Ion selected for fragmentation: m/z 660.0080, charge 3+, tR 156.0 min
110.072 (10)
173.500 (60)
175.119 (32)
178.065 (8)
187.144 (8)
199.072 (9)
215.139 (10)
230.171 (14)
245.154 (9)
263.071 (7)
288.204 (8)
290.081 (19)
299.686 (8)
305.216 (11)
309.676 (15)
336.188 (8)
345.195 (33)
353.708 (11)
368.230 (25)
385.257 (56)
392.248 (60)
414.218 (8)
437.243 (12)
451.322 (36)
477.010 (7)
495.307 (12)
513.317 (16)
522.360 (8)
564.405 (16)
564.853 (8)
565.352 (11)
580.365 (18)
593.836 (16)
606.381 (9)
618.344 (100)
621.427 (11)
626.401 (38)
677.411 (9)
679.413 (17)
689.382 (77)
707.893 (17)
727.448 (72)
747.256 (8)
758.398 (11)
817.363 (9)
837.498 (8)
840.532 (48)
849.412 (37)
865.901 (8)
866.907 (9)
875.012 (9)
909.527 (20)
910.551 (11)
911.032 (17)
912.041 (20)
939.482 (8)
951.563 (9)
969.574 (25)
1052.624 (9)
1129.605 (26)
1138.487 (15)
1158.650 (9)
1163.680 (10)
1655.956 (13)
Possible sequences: {"[TMTpro]-SPEAC[Carbamidomethyl]C[Carbamidomethyl]ELTLQPLR": "99%"}
Chemical formula: C77[13C]7H141N21[15N]2O27S2; Theoretical neutral mass: 1976.9984 Da; Precursor mass error: +1.9 ppm; Matched intensity: 55%; Bonds covered: 12 of 13; From protein: Uroporphyrinogen decarboxylase (Urod, P70697); Residues: 61-74; Organism: Mus musculus; Observed mass: 1977.002 Da; Order not shown by the fragments: P2-E3
Ion assignments:
b3	618.344
b4	689.382
y6	727.448
b1	392.248
y3	385.257
y7	840.532
y5	626.401
b5	849.412
y1	175.119
y9	1129.605
y8	969.574
y3-NH3	368.230
internal C[Carbamidomethyl]E	290.081
y4	513.317
b7	1138.487
y4-H2O	495.307
intact tag	305.216
internal LT	215.139
y8-H2O	951.563
y2	288.204
internal LT-CO	187.144

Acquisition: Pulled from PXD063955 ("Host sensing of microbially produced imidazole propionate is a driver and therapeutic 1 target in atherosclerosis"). Sample source (organism): Mus musculus. Proteolysis was carried out with trypsin. Spectra were acquired by HCD fragmentation; the instrument was Orbitrap Fusion.